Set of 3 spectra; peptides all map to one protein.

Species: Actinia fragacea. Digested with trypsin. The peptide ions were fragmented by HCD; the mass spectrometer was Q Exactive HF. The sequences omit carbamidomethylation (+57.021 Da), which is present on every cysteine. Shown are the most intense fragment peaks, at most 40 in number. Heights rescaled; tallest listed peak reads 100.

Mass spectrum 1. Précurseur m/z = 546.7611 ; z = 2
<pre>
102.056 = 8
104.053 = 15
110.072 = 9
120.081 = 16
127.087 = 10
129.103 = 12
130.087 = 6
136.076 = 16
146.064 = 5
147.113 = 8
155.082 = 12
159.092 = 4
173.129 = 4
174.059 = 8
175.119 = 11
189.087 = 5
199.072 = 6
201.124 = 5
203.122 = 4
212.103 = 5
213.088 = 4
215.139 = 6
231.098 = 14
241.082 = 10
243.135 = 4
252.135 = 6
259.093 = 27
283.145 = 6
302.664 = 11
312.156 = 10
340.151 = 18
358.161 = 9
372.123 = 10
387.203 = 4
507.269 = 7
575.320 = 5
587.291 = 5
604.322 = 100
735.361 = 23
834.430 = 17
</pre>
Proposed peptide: EEVMPNFAR [99%]
Fragment matches: y5 (604.322) | b2 (259.093) | y6 (735.361) | b3-H2O (340.151) | y7 (834.430) | imm. F (120.081) | imm. M (104.053) | a2 (231.098) | y1 (175.119) | y5++ (302.664) | b2-H2O (241.082) | b3 (358.161) | a1 (102.056) | y4 (507.269) | y5-NH3 (587.291) | internal-PN (212.103)

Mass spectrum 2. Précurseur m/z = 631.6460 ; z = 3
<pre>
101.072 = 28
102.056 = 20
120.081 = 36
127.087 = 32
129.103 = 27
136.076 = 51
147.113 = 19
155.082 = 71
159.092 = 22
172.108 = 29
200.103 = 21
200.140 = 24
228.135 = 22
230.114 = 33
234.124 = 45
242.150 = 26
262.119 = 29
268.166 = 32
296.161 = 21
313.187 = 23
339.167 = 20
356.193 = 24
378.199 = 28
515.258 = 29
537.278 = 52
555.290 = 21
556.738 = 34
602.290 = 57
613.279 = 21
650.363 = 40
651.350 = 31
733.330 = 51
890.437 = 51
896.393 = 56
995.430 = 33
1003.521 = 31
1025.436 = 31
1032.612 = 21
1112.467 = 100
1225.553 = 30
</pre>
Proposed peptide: QALQNLLSEYMSHSSGK [99%]
Fragment matches: y10 (1112.467) | y6 (602.290) | y8 (896.393) | b5-H2O (537.278) | y7 (733.330) | imm. Y (136.076) | b6-H2O (650.363) | y10++ (556.738) | b6-NH3 (651.350) | y9 (1025.436) | y11 (1225.553) | y5 (515.258) | a2 (172.108) | a1 (101.072) | y4 (378.199) | y1-H2O (129.103) | internal-LQ (242.150) | internal-NL-CO (200.140) | internal-LQN (356.193) | b3 (313.187) | internal-NL (228.135) | b2 (200.103) | b3-NH3 (296.161) | b5 (555.290) | y11++ (613.279) | imm. E (102.056) | y1 (147.113)

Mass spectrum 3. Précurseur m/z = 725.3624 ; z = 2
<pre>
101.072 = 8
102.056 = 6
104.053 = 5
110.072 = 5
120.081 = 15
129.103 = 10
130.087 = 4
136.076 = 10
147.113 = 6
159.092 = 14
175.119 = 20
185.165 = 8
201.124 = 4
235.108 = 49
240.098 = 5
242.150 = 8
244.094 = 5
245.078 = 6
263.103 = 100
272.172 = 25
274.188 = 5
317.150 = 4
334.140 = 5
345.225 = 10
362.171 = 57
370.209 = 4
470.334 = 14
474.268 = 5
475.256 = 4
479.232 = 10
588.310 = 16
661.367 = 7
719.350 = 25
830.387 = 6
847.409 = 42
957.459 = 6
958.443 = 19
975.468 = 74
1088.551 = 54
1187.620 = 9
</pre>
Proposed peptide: DFVIQQMNEAVR [99%]
Fragment matches: b2 (263.103) | y8 (975.468) | b3 (362.171) | y9 (1088.551) | a2 (235.108) | y7 (847.409) | y6 (719.350) | y1 (175.119) | b8-H2O (958.443) | y5 (588.310) | imm. F (120.081) | y3 (345.225) | y8-H2O++ (479.232) | y10 (1187.620) | internal-IQ (242.150) | imm. Q (101.072) | imm. E (102.056) | y7-NH3 (830.387) | y8-H2O (957.459) | imm. M (104.053) | y2 (274.188) | internal-NE (244.094) | y4 (474.268) | b4 (475.256) | internal-IQQ (370.209)

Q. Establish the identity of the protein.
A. Catenin alpha-2-like (LOC116299831, A0A6P8IB19, Actinia tenebrosa).

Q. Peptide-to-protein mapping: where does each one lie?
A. DFVIQQMNEAVR (248-259), QALQNLLSEYMSHSSGK (346-362), EEVMPNFAR (588-596).

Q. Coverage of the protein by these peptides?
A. A total of 38 of 1272 residues (3%).